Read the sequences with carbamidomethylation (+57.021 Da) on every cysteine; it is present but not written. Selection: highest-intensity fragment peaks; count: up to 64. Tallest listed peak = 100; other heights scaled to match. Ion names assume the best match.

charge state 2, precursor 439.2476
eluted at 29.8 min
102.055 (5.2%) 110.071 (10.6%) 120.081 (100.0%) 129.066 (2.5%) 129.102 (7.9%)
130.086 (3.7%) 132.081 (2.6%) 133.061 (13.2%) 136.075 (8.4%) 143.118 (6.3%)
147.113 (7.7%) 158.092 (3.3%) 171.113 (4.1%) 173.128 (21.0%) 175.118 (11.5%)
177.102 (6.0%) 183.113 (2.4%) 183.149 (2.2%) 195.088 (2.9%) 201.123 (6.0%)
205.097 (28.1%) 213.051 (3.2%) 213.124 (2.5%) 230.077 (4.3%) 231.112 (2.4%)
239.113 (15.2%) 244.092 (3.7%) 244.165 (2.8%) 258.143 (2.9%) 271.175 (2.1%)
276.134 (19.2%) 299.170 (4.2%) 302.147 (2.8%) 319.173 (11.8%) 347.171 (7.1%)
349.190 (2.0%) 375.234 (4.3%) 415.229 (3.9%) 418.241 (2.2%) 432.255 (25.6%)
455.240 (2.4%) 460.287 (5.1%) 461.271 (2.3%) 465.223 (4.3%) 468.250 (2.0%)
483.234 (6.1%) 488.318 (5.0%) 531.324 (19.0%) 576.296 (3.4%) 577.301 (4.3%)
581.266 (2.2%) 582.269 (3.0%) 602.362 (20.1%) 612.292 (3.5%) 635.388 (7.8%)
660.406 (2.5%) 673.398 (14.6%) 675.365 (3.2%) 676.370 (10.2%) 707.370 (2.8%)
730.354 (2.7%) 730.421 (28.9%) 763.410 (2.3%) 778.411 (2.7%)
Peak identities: imm(F) (120.081); int(GA) (129.066); int(AV-CO) (143.118); y1-NH3 (158.092); int(AV) (171.113); y1 (175.118); a2 (177.102); b2 (205.097); int(LGS) (258.143); b3 (276.134); int(GAAV) (299.170); y3-NH3 (302.147); y3 (319.173); b4 (347.171); y4-NH3 (415.229); y4 (432.255); y5 (531.324); y6 (602.362); y7 (673.398); y8 (730.421)
Candidates, best first: {"FGAAVLGSR": "very strong, 99%"}
Mods: none
Theoretical neutral mass: 876.4818 Da
Precursor error: -1.3 ppm
Intensity explained: 60%
Cleavages seen: 7 of 8
Source protein: Trehalose-6-phosphate synthase (otsA, P9WN11)
Neutral mass: 876.481 Da
Order not shown by the fragments: G7-S8

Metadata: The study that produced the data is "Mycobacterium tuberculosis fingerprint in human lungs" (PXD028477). The study's record names Homo sapiens and Mycobacterium tuberculosis H37Rv. Experimental condition: material: exhaled breath condensate; extract: total protein, trypsin digest. Proteins were subjected to digestion with trypsin. The experiment used Q Exactive HF-X as its mass spectrometer.